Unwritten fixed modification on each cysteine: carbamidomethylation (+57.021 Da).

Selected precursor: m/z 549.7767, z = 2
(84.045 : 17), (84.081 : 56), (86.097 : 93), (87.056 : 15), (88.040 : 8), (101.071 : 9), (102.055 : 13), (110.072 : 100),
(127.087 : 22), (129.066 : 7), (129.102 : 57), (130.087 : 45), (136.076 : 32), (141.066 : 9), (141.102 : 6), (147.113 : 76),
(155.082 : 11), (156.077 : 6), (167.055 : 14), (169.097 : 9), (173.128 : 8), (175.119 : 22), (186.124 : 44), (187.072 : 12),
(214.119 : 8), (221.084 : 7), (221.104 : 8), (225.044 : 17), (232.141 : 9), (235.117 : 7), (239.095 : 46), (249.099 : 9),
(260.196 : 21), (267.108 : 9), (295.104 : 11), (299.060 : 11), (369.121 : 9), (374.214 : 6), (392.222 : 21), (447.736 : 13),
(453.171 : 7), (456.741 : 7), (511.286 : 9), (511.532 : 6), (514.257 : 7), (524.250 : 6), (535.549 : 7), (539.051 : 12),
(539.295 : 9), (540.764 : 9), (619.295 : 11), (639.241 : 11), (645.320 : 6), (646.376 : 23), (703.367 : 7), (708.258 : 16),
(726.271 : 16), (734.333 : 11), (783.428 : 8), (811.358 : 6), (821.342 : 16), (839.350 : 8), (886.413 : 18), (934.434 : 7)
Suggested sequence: ADEHGESILK (confident)
Modifications: none
Formula: C46H75N13O18
Explained intensity: 60%
Bonds covered: 8 of 9
Matched peaks:
| m/z | ion |
|---|---|
| 147.113 | y_1 |
| 260.196 | y_2 |
| 646.376 | y_6 |
| 783.428 | y_7 |
| 392.222 | y_7++ |
| 456.741 | y_8++ |
| 514.257 | y_9++ |
| 187.072 | b_2 |
| 453.171 | b_4 |
| 639.241 | b_6 |
| 726.271 | b_7 |
| 839.350 | b_8 |
| 129.102 | y_1-H2O |
| 130.087 | y_1-NH3 |
| 447.736 | y_8-H2O++ |
| 708.258 | b_7-H2O |
| 821.342 | b_8-H2O |
| 934.434 | b_9-H2O |
| 811.358 | a_8 |
| 540.764 | precursor-H2O++ |
| 249.099 | int. EH-H2O |
| 267.108 | int. EH |
| 84.045 | Imm-E-H2O |
| 84.081 | Imm-K-NH3 |
| 86.097 | Imm-L/I |
| 88.040 | Imm-D |
| 102.055 | Imm-E |
| 110.072 | Imm-H |

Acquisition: The protease used was trypsin. Fragment ions were generated by HCD.